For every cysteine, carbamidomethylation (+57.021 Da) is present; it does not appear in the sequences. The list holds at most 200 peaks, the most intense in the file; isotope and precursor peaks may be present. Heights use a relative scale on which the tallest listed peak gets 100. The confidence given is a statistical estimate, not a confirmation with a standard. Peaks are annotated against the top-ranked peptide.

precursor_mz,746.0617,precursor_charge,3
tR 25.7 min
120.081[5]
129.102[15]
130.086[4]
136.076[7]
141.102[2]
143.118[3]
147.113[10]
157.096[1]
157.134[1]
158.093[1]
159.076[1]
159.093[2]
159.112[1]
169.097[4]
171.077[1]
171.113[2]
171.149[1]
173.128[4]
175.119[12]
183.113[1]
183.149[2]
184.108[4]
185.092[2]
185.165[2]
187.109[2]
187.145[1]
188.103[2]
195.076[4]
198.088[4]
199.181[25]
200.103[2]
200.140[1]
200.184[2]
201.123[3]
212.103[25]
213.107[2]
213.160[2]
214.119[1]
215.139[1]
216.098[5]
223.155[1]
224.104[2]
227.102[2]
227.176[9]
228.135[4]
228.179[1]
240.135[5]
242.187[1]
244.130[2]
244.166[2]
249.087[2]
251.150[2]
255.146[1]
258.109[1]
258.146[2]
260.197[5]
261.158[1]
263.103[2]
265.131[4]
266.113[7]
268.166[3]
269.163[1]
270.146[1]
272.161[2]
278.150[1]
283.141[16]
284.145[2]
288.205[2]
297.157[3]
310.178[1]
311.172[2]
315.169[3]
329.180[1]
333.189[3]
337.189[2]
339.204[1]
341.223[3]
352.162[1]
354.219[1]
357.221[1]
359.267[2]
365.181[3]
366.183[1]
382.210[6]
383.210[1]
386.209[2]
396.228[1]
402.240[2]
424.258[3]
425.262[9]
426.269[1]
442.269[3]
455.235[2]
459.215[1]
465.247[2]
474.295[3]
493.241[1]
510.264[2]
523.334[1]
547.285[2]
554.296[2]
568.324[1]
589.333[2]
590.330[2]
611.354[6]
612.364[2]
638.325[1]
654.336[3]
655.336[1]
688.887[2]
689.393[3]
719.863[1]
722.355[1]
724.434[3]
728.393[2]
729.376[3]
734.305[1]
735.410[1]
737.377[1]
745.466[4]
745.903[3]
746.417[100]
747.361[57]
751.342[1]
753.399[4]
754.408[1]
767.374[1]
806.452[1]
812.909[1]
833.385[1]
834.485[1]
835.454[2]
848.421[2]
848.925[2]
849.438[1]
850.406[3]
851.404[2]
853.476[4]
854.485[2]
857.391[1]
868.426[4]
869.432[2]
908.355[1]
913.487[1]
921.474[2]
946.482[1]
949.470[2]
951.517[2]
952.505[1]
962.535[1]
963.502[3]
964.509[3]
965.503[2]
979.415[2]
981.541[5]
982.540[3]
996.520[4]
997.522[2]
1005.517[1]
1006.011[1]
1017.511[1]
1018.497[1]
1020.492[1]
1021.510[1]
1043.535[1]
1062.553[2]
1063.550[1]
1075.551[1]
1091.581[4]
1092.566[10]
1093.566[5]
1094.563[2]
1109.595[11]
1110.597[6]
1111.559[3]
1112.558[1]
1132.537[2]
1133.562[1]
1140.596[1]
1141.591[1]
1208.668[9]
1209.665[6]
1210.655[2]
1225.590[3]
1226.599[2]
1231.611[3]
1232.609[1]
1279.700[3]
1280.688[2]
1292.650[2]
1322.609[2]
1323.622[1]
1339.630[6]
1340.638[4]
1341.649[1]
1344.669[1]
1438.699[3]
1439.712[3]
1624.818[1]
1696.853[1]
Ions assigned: y1 +R = 175.119; y2 +I = 288.205; y3 +H = 425.262; y5 +ND = 654.336; y6 +V = 753.399; y7 +D = 868.426; y8 +K = 996.520; y9 +D = 1111.559; y10 +N = 1225.590; y11 +N = 1339.630; y12 +V = 1438.699; y12^2+ = 719.863; y14 +SV = 1624.818; y14^2+ = 812.909; y15^2+ +A = 848.421; y18^2+ +NTV = 1005.517; b2 +LI = 227.176; b3 +N = 341.223; b4 +T = 442.269; b6 +VA = 612.364; y1-NH3 = 158.093; y7-H2O = 850.406; y11-NH3 = 1322.609; b4-H2O = 424.258; a2 = 199.181; internal VAS-H2O = 240.135; internal VAS = 258.146; internal TVA = 272.161; internal INT-H2O = 311.172; internal INT = 329.180; a2 M+1 = 200.184; b2 M+1 = 228.179; y3 M+1 = 426.269; y5 M+1 = 655.336; y6 M+1 = 754.408; y15^2+ M+1 = 848.925; y7-H2O M+1 = 851.404; y7 M+1 = 869.432; y8 M+1 = 997.522; y18^2+ M+1 = 1006.011; y9 M+1 = 1112.558; y10 M+1 = 1226.599; y11-NH3 M+1 = 1323.622; y11 M+1 = 1340.638; y11 M+2 = 1341.649; y12 M+1 = 1439.712
Matches:
#1 LINTVASVVNNDKDVNDHIR (prob. 99%)
Modifications: none
Backbone bonds with an ion: 16 of 19
Order taken from the database: S7-V8, N16-D17

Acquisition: Proteins were digested with trypsin. Fragment spectra were generated by HCD and measured on Q Exactive HF.